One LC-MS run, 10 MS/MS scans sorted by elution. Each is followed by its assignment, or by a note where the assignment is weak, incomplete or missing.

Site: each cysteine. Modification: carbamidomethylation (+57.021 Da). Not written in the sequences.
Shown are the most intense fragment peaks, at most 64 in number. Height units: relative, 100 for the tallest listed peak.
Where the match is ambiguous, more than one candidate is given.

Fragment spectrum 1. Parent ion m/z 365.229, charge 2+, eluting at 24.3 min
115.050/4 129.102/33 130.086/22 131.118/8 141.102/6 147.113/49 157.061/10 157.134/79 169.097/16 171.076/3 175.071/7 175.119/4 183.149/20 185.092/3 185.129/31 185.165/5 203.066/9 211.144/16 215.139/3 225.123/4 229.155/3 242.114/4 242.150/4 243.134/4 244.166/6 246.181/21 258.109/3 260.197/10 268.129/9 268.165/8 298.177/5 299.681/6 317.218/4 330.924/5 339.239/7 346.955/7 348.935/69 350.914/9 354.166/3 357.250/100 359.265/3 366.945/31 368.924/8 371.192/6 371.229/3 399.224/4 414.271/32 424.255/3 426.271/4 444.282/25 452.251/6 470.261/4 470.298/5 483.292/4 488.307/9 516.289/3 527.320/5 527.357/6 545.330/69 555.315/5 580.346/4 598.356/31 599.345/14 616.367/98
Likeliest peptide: LATSPLK (prob. 95%)
Calculated mass: 728.4432 Da
Peak labels:
y(1)-H2O: 129.10
y(1)-NH3: 130.09
y(1): 147.11
a(2): 157.13
PL-CO internal: 183.15
SP internal: 185.09
b(2): 185.13
PL internal: 211.14
y(2): 260.20
b(3)-H2O: 268.17
SPL internal: 298.18
y(6)-H2O++: 299.68
y(3)-H2O: 339.24
y(3): 357.25
TSPL internal: 399.22
y(4)-H2O: 426.27
y(4): 444.28
b(5)-H2O: 452.25
b(5): 470.26
y(5)-H2O: 527.32
y(5): 545.33
y(6)-H2O: 598.36
y(6)-NH3: 599.35
y(6): 616.37

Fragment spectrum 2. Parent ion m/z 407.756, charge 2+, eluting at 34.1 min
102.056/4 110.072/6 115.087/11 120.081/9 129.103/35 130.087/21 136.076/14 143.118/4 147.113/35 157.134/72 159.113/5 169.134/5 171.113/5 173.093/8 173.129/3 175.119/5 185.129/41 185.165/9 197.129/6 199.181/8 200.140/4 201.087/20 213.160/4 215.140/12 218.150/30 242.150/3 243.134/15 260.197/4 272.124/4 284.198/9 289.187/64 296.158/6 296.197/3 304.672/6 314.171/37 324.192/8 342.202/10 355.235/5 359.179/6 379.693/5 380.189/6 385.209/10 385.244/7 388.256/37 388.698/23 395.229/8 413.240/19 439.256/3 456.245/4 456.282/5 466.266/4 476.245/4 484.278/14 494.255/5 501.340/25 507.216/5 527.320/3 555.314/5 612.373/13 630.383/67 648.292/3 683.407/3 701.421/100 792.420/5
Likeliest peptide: IAELVAAK (prob. 99%)
Calculated mass: 813.4960 Da
Peak labels:
imm. E: 102.06
y(1)-H2O: 129.10
y(1)-NH3: 130.09
VA-CO internal: 143.12
y(1): 147.11
a(2): 157.13
VA internal: 171.11
AE-CO internal: 173.09
b(2): 185.13
LV-CO internal: 185.17
y(2)-H2O: 200.14
AE internal: 201.09
LV internal: 213.16
EL-CO internal: 215.14
y(2): 218.15
VAA internal: 242.15
EL internal: 243.13
LVA internal: 284.20
y(3): 289.19
b(3)-H2O: 296.16
b(3): 314.17
ELV-H2O internal: 324.19
ELV internal: 342.20
LVAA internal: 355.24
y(4): 388.26
AELV internal: 413.24
y(5): 501.34
y(6)-H2O: 612.37
y(6): 630.38
y(7)-H2O: 683.41
y(7): 701.42

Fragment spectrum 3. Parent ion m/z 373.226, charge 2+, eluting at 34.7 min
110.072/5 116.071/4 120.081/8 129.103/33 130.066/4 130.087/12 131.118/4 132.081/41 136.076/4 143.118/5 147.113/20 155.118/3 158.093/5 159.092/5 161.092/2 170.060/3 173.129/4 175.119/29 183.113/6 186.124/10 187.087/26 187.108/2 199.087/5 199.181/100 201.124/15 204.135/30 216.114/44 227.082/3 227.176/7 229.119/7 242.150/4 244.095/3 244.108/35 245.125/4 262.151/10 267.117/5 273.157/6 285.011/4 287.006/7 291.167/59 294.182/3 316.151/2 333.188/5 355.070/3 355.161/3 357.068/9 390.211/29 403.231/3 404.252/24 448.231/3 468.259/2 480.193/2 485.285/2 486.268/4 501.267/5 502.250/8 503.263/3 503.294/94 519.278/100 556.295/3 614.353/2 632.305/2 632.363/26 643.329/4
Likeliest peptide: LLDLSGK (prob. 98%)
Calculated mass: 744.4382 Da
Peak labels:
y(1)-H2O: 129.10
y(1)-NH3: 130.09
y(1): 147.11
LS-CO internal: 173.13
LS-H2O internal: 183.11
y(2)-H2O: 186.12
y(2)-NH3: 187.11
a(2): 199.18
LS internal: 201.12
y(2): 204.14
b(2): 227.18
LD internal: 229.12
y(3)-H2O: 273.16
y(3): 291.17
DLS internal: 316.15
y(4): 404.25
y(5)-H2O: 501.27
y(5)-NH3: 502.25
y(5): 519.28
y(6)-H2O: 614.35
y(6): 632.36

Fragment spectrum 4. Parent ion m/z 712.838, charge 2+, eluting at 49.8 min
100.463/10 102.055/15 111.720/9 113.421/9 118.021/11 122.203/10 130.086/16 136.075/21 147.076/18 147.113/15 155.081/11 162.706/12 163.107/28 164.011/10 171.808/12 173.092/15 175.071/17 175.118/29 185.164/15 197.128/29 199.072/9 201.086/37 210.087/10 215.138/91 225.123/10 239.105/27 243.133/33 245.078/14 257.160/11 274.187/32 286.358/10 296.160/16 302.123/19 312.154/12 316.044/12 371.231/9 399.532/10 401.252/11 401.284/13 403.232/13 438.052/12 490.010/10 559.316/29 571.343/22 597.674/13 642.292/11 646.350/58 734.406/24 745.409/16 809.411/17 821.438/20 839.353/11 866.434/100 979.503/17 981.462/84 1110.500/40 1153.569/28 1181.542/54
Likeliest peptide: ELAEDGYSGVEVR isolated at M+1 (prob. 90%)
Calculated mass: 1422.6627 Da
Peak labels:
a(1): 102.06
imm. Y: 136.08
AE-CO internal: 173.09
y(1): 175.12
AE internal: 201.09
a(2): 215.14
b(2)-H2O: 225.12
b(2): 243.13
ED internal: 245.08
y(2)-NH3: 257.16
y(2): 274.19
b(3)-H2O: 296.16
y(3): 403.23
y(5): 559.32
y(6): 646.35
y(7): 809.41
y(8): 866.43
y(9): 981.46
y(10): 1110.50
y(11): 1181.54

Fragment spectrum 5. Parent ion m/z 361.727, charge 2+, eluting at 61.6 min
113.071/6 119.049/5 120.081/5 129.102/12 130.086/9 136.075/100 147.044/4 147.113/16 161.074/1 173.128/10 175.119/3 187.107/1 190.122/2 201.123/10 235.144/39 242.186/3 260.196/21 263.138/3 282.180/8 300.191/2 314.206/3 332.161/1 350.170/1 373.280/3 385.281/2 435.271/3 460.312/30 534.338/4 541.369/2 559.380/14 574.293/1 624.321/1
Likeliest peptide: no reliable match

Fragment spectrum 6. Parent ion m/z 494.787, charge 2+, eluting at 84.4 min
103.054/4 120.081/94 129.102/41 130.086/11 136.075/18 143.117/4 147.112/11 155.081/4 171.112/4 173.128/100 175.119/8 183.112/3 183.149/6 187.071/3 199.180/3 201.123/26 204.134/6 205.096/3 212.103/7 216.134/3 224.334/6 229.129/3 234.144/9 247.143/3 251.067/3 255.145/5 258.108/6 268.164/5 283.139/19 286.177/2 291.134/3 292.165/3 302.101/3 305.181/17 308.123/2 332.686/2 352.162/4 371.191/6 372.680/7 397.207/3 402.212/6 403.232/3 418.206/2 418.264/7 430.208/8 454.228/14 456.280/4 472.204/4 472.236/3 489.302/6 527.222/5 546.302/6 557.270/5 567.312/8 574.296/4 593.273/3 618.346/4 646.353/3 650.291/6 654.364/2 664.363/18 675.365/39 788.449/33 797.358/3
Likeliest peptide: LSIGRWEK (prob. 30%)
Peak labels:
y(1)-H2O: 129.10
y(1)-NH3: 130.09
y(1): 147.11
a(2): 173.13
b(2)-H2O: 183.11
b(2): 201.12
RWE-H2O internal: 454.23
RWE internal: 472.24
y(4): 618.35
y(5): 675.37
y(6): 788.45

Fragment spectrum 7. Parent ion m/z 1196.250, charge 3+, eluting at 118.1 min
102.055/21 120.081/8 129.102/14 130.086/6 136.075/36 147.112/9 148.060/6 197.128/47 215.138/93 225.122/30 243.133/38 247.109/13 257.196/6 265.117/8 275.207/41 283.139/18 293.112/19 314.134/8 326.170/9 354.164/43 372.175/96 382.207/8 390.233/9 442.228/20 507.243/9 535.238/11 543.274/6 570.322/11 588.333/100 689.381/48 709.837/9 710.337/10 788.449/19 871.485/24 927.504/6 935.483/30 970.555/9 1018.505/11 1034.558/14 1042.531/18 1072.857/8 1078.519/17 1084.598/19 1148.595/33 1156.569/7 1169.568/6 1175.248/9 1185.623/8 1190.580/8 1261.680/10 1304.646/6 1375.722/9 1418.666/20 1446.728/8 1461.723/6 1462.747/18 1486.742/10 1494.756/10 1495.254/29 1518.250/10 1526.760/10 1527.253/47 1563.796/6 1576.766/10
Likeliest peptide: EIEYPGQVLRFEDNFDATSNLNVM[+15.9949]VTPTDKK (prob. 99%)
Calculated mass: 3585.7297 Da
Peak labels:
a(1): 102.06
imm. F: 120.08
y(1)-H2O: 129.10
y(1)-NH3: 130.09
imm. Y: 136.08
y(1): 147.11
a(2): 215.14
b(2)-H2O: 225.12
b(2): 243.13
VM[+15.9949] internal: 247.11
y(2)-H2O: 257.20
EY-CO internal: 265.12
y(2): 275.21
PGQ internal: 283.14
EY internal: 293.11
PTD internal: 314.13
b(3)-H2O: 354.16
b(3): 372.18
PGQV internal: 382.21
y(3): 390.23
PTDK internal: 442.23
a(4): 507.24
b(4): 535.24
y(5)-H2O: 570.32
y(5): 588.33
y(6): 689.38
y(7): 788.45
y(8)-CH4SO: 871.49
y(8): 935.48
y(9)-CH4SO: 970.56
y(9): 1034.56
y(10)-CH4SO: 1084.60
y(10): 1148.60
b(10): 1185.62
parent-NH3+++: 1190.58
y(11): 1261.68
y(12): 1375.72
b(12): 1461.72
y(13): 1462.75
y(27)-CH4SO++: 1494.76
y(27)-CH4SO++ iso1: 1495.25
y(27)-NH3++: 1518.25
y(27)++: 1526.76
y(14): 1563.80
b(13): 1576.77

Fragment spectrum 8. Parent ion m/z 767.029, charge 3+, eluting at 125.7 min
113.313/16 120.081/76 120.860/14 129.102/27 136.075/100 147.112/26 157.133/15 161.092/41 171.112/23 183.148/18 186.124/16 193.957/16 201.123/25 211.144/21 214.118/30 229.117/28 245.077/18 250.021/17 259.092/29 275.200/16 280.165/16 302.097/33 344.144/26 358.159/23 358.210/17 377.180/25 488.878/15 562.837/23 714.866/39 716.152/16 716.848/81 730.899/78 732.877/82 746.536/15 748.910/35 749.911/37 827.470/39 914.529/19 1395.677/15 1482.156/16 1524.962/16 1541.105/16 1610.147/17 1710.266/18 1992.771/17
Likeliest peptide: no confident match

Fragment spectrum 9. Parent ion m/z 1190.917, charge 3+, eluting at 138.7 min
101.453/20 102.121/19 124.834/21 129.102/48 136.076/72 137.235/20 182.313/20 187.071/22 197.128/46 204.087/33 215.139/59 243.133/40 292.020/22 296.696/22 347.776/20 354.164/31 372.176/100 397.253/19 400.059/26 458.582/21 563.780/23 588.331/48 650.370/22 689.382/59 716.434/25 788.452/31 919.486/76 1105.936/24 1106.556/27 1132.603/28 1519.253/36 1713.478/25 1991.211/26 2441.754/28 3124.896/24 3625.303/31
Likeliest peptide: EIEYPGQVLRFEDNFDATSNLNVMVTPTDKK (prob. 60%)
Peak labels:
y(1)-H2O: 129.10
imm. Y: 136.08
DA internal: 187.07
a(2): 215.14
b(2): 243.13
b(3)-H2O: 354.16
b(3): 372.18
y(5): 588.33
y(6): 689.38
y(7): 788.45
y(8): 919.49
y(10): 1132.60

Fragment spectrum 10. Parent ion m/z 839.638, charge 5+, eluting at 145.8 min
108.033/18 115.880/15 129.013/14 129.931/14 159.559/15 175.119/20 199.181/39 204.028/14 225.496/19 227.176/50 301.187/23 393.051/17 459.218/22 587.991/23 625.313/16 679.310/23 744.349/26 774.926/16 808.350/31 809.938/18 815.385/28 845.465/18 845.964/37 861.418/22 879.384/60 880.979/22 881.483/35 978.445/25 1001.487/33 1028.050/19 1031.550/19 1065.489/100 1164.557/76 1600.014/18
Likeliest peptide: LLLTAGIGSDHIDLQAAAAAGLTVAEVTGSNVVSVAEDELM[+15.9949]R (prob. 90%)
Calculated mass: 4193.1526 Da
Peak labels:
y(1): 175.12
a(2): 199.18
b(2): 227.18
y(5): 679.31
y(6)-CH4SO: 744.35
y(6): 808.35
b(16)++: 809.94
y(7)-CH4SO: 815.39
b(17)++: 845.47
y(16)++: 861.42
y(7): 879.38
b(18)++: 880.98
b(18)++ iso1: 881.48
y(8): 978.45
y(9)-CH4SO: 1001.49
b(22)-H2O++: 1028.05
y(9): 1065.49
y(10): 1164.56

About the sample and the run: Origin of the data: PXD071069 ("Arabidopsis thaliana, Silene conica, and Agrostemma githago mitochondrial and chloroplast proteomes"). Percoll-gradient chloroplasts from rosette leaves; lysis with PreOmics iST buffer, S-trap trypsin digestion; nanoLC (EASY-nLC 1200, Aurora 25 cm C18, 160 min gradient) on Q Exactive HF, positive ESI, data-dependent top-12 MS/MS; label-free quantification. Sample conditions: organism: Arabidopsis thaliana; strain: Col-0; material: purified chloroplasts from rosette leaves; time: about 9 weeks after sowing; medium: potting mix, short day (10 h light); extract: PreOmics iST lysis, S-trap tryptic digest. Proteins were cut into peptides with trypsin. Fragmentation by HCD; spectra measured on Q Exactive HF.